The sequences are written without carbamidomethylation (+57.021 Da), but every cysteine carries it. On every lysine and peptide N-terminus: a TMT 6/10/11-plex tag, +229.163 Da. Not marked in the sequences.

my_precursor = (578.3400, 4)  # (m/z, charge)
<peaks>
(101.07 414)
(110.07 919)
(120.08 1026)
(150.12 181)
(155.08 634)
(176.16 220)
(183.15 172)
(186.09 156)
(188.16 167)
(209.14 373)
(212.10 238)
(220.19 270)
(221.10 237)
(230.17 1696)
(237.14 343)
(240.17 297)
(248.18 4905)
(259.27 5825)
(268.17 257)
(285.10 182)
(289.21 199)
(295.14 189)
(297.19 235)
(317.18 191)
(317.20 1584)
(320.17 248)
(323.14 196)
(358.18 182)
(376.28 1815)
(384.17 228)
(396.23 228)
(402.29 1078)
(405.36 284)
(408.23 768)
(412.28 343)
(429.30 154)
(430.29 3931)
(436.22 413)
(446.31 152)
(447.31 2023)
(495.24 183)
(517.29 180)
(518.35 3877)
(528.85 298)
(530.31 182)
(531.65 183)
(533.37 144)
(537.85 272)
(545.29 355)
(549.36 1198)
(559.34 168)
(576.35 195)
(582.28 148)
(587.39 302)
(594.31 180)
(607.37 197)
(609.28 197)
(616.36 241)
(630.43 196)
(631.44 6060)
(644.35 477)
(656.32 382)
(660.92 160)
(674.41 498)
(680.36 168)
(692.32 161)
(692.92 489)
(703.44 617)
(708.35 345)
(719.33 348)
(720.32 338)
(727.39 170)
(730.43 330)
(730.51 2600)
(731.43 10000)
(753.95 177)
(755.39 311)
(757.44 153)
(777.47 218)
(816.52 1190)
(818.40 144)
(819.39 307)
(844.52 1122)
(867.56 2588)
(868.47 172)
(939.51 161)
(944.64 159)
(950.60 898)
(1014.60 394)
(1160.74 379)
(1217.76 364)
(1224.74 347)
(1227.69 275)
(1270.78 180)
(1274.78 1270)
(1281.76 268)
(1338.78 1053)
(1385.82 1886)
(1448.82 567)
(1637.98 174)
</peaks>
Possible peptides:
  SIFPGIQGGPLM(+15.99)HVIAAK: 99%
Molecular formula: C101[13C]8H178N24[15N]2O26S
Theoretical neutral mass: 2309.3335 Da
Precursor mass error: -1.1 ppm
Cleavages seen: 15 of 17
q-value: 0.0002
Source protein: Serine hydroxymethyltransferase (glyA, P39148)
Protein positions: 249-266
Organism: Bacillus subtilis
Order not fixed by the main ion series: F3-P4, P10-L11
Fragment annotation:
731.43: b5
631.44: y4
430.29: b2
518.35: y3
730.51: y5
867.56: y6
447.31: y2
376.28: y1
230.17: intact tag
317.20: b1
1274.78: y11-CH4SO
549.36: a3
816.52: a6
844.52: b6
402.29: a2
1338.78: y11
120.08: immonium F
110.07: immonium H
950.60: y7-CH4SO
155.08: int(PG)
703.44: a5
674.41: b4
101.07: immonium Q
1014.60: y7
1160.74: y9-CH4SO
209.14: int(HV-CO)
1217.76: y10-CH4SO
1224.74: y9
237.14: int(HV)
412.28: b2-H2O
1281.76: y10
268.17: int(PGI)
212.10: int(GGP)
384.17: int(M(+15.99)HV)
396.23: int(PGIQ)
289.21: a1
495.24: int(PLM(+15.99)H)
285.10: int(M(+15.99)H)
358.18: int(PLM(+15.99))
594.31: int(PLM(+15.99)HV)
186.09: int(QG)
429.30: y2-H2O

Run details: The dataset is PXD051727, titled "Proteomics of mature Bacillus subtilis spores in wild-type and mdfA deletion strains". The sample derives from Bacillus subtilis PY79. Recorded for this sample: strain: PY79; material: mature spores; extract: high pH reversed-phase peptide fraction; fraction: 8. Proteins were subjected to digestion with trypsin. Spectra were acquired on Orbitrap Fusion.